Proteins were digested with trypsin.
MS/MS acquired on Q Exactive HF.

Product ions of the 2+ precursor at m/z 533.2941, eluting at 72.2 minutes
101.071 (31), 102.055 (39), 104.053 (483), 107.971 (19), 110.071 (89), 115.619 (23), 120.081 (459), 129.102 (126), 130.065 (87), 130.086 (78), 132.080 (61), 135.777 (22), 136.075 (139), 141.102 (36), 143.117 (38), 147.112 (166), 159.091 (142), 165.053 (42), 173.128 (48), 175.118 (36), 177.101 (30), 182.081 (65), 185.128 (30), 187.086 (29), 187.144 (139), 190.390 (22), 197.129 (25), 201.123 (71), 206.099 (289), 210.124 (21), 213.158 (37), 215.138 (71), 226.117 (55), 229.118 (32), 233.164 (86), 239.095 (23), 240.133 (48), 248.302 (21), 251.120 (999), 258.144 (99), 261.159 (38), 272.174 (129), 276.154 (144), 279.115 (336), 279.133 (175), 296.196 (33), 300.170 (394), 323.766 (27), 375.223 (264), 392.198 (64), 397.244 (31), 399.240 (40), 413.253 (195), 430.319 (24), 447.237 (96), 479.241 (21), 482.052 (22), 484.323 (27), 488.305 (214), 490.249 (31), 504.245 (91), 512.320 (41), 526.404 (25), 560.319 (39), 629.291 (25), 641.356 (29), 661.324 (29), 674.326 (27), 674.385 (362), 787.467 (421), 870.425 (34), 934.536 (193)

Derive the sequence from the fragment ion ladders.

Since the precursor at m/z 533.2941 has charge 2+, its neutral mass is 1064.574 Da.

Series: y; read from: C-terminus; start: water plus a proton (19.018):
y1 147.112: +128.094 = K
y2 276.154: +129.042 = E
y3 375.223: +99.069 = V
y4 488.305: +113.082 = L/I
y5 674.385: +186.080 = W
y6 787.467: +113.082 = L/I
y7 934.536: +147.069 = F
Mass difference, last y ion to MH+: 131.04 = M

b ladder as read from the N-terminus, with a proton (1.007) as the base:
b2 279.115: +278.108 = a mass that would fit D + Y, or F + M
b3 392.198: +113.083 = L/I

The spectrum is assigned to MFLWLVEK, calculated mass 1064.573 Da. The mass differences alone cannot distinguish L from I.

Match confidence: 99%
Fragment assignments: y1 at 147.11, y2 at 276.15, y3 at 375.22, y4 at 488.31, y5 at 674.39, y6 at 787.47, y7 at 934.54, b2 at 279.12, b3 at 392.20, y1-18 at 129.10, y1-17 at 130.09, y2-18 at 258.14, a2 at 251.12, internal VE-28 at 201.12, internal LV at 213.16, internal VE at 229.12, internal FL-28 at 233.16, internal FL at 261.16, internal LW-28 at 272.17, internal LW at 300.17, internal WLV at 399.24, internal LWL at 413.25, internal FLW at 447.24, internal LWLV at 512.32, internal FLWL at 560.32, Imm-E at 102.06, Imm-M at 104.05, Imm-F at 120.08, Imm-W at 159.09